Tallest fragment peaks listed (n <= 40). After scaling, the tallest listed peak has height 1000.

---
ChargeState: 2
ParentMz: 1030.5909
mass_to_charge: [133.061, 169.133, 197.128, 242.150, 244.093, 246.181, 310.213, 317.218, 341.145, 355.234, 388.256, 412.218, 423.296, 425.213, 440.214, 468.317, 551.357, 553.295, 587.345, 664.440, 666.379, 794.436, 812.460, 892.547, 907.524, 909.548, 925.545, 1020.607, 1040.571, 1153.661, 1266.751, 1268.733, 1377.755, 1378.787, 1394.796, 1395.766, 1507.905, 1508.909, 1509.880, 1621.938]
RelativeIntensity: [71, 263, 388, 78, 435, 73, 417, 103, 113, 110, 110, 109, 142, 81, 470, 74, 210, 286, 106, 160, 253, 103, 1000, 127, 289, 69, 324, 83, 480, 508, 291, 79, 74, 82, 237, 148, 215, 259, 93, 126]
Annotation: 246.181 is y2 +VK | 317.218 is y3 +A | 388.256 is y4 +A | 587.345 is y6 +AQ | 812.460 is y8 +PQ | 925.545 is y9 +L | 1040.571 is y10 +D | 1153.661 is y11 +L | 1266.751 is y12 +L | 1394.796 is y13 +Q | 244.093 is b2 +DQ | 341.145 is b3 +P | 440.214 is b4 +V | 553.295 is b5 +I | 666.379 is b6 +L | 794.436 is b7 +Q | 907.524 is b8 +L | 1020.607 is b9 +L | 412.218 is a4 | 169.133 is PV-CO internal | 197.128 is PV internal | 242.150 is LQ internal | 310.213 is PVI internal | 355.234 is ILQ internal | 423.296 is PVIL internal | 425.213 is PQAQ internal | 468.317 is ILQL internal | 551.357 is PVILQ internal | 664.440 is PVILQL internal
Proposed sequence: DQPVILQLLDLPQAQAAVK - 0.99
Modified residues: none | Molecular formula: C93H158N24O28 | Calculated monoisotopic mass: 2059.1677 Da | Organism: Burkholderia thailandensis | Measured neutral mass: 2059.167 Da | Order taken from the database: D1-Q2, P12-Q13, A14-Q15, V18-K19

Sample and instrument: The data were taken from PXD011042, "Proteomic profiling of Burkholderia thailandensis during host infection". Species listed for the study: Homo sapiens and Burkholderia thailandensis. Click reaction with biotin-alkyne and streptavidin enrichment; short SDS-PAGE lane cut into 10 bands, in-gel trypsin digestion; nanoLC C18 coupled to Q Exactive, data-dependent top-15, label-free spectral counting. The peptides result from digestion with trypsin. Instrument: Q Exactive.